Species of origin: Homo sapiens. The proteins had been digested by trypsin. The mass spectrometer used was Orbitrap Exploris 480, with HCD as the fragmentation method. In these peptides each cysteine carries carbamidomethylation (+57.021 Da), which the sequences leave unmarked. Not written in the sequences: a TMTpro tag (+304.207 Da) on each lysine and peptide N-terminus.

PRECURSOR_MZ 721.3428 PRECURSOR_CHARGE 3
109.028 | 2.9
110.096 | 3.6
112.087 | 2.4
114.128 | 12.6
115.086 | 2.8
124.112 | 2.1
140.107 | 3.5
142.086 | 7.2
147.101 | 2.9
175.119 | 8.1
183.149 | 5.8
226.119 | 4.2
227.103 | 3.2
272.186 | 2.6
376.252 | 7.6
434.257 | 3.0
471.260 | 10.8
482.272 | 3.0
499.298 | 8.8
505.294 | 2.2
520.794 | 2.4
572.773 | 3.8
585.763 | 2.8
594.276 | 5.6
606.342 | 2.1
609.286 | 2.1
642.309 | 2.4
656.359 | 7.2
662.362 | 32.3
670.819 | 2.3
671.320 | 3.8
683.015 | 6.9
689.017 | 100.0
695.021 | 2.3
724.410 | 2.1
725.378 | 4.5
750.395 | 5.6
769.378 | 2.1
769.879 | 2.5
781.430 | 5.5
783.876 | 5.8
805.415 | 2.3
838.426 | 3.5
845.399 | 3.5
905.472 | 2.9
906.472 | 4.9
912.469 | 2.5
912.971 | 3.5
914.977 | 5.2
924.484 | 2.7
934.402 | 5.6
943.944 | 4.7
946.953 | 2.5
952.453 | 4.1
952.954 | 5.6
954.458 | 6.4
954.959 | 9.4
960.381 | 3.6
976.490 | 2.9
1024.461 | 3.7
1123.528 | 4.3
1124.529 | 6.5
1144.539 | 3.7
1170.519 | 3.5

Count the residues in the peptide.
Its length is 15 residues.

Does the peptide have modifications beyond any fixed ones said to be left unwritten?
Yes. What should be reported: phosphorylation on S3 and phosphorylation on Y8.

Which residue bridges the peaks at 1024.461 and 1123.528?
Subtraction gives 99.067, which matches the residue mass of valine (V) (99.068).

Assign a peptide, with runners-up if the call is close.
* APS[+79.9663]RQDVY[+79.9663]GPQPQVR (very strong)

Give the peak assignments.
R-NH3 immonium (112.087); y(1) (175.119); b(1) (376.252); b(6)-H3PO4²⁺ (471.260); y(4)-NH3 (482.272); y(4) (499.298); b(7)-H3PO4²⁺ (520.794); b(8)-H3PO4²⁺ (642.309); b(9)-H3PO4²⁺ (670.819); y(6) (724.410); y(7) (781.430); y(8) (1024.461); y(9) (1123.528)

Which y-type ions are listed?
y1, y4, y6, y7, y8 and y9.